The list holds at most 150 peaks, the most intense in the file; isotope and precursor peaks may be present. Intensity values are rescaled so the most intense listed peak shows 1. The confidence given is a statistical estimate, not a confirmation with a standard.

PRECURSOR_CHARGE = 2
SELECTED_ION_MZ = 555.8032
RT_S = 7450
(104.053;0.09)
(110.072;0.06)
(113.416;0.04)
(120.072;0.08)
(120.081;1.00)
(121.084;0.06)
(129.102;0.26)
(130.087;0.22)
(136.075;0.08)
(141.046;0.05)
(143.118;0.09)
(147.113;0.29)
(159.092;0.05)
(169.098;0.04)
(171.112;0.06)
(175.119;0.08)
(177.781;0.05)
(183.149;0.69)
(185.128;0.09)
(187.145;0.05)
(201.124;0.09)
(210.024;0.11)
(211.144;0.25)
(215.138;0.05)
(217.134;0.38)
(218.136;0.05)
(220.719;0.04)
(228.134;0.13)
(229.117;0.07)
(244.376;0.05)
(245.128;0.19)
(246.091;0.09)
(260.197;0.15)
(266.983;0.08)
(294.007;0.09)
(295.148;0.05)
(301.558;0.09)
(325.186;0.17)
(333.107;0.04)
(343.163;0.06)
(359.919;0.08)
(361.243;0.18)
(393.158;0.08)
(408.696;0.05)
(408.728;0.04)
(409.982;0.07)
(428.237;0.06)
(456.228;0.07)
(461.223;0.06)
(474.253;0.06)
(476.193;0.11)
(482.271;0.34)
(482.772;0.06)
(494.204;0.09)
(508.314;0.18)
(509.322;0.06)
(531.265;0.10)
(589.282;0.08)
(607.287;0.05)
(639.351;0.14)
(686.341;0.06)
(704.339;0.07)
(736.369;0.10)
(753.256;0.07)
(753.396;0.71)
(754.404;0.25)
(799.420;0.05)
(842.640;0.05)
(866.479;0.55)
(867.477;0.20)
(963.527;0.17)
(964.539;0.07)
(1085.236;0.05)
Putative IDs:
1. FPINMFTLK (prob. 0.99)
Elemental formula: C54H83N11O12S
Share of listed intensity explained: 74%
Bond coverage: 8 of 8
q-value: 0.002
From protein: Aldehyde dehydrogenase (DPMN_143499, A0A9D4GH85)
Protein positions: 166-174
Termini: one end was not made by the enzyme
Fragment ions: immonium M 104.053, immonium F 120.081, immonium F isotope 121.084, y1-H2O 129.102, y1-NH3 130.087, y1 147.113, int. PI-CO 183.149, int. TL-CO 187.145, int. PI 211.144, int. TL 215.138, a2 217.134, a2 isotope 218.136, int. IN 228.134, b2 245.128, int. NM 246.091, y2 260.197, int. PIN 325.186, y3 361.243, int. NMF 393.158, int. PINM 456.228, y8 2+ 482.271, y8 2+ isotope 482.772, int. NMFT 494.204, y4 508.314, y4 isotope 509.322, y5 639.351, int. PINMFT 704.339, y6-NH3 736.369, y6 753.396, y6 isotope 754.404, y7 866.479, y7 isotope 867.477, y8 963.527, y8 isotope 964.539

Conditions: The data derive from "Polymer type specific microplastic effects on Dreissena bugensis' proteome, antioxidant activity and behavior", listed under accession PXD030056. Source species: Dreissena rostriformis bugensis. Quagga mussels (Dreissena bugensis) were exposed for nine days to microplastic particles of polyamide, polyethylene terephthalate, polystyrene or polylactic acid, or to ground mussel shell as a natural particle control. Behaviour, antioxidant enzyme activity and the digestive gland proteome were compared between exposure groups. Sample conditions: material: digestive gland. Protease used: trypsin. The mass spectrometer used for acquisition was Q Exactive HF-X.